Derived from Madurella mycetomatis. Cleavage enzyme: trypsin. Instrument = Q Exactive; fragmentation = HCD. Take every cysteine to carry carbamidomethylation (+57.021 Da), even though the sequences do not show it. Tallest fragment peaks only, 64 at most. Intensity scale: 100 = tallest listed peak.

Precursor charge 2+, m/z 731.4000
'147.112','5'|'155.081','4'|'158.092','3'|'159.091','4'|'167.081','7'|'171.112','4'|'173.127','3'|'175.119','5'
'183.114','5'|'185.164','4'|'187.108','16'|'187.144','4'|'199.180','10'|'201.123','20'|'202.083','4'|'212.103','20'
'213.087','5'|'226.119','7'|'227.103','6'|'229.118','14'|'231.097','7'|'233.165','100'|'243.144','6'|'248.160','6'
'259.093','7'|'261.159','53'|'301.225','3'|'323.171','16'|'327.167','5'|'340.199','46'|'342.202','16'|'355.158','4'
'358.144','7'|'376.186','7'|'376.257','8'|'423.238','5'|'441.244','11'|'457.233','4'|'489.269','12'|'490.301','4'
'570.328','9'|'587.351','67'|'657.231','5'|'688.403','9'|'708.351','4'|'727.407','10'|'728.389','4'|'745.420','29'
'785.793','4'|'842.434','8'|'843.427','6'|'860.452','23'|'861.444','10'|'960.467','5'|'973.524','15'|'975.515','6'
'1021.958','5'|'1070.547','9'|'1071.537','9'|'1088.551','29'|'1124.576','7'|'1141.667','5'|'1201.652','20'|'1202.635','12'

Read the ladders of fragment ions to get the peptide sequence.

Neutral mass 1460.785 Da (precursor m/z 731.4000, 2+).

y fragments, read from the C-terminus, starting with one water and one proton (19.018):
y1 147.112: +128.094 = K
y2 248.160: +101.048 = T
y3 376.257: +128.097 = K
y4 490.301: +114.044 = N
y5 587.351: +97.050 = P
y6 688.403: +101.052 = T
y7 745.420: +57.017 = G
y8 860.452: +115.032 = D
y9 973.524: +113.072 = L/I
y10 1088.551: +115.027 = D
y11 1201.652: +113.101 = L/I
Interval from the last y ion to the full peptide (MH+): 260.14 = a gap (could be F + L/I, in either order)

b series, reading in from the N-terminus, initial value a proton (1.007):
b2 261.159: +260.152 = a gap (could be F + L/I, in either order)
b4 489.269: +228.110 = a gap (could be D + L/I, or E + V, or M + P, in either order)

Sequence with mass gaps: [gap 260.152]LDLDGTPNKTK. Any L could be I.

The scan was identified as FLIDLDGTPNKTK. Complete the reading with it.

260.152 = FL (calculated 260.152)
Calculated mass 1460.787 Da; observed 1460.785 Da.

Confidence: 99%
Annotated peaks: 147.112 is y1+; 201.123 is internal ID-CO; 212.103 is internal PN; 229.118 is internal ID; 233.165 is a2+; 243.144 is internal NK; 248.160 is y2+; 261.159 is b2+; 340.199 is internal PNK; 342.202 is internal LID; 376.257 is y3+; 441.244 is internal TPNK; 489.269 is b4+; 490.301 is y4+; 570.328 is y5-NH3+; 587.351 is y5+; 688.403 is y6+; 727.407 is y7-H2O+; 728.389 is y7-NH3+; 745.420 is y7+; 842.434 is y8-H2O+; 843.427 is y8-NH3+; 860.452 is y8+; 973.524 is y9+; 1070.547 is y10-H2O+; 1071.537 is y10-NH3+; 1088.551 is y10+; 1201.652 is y11+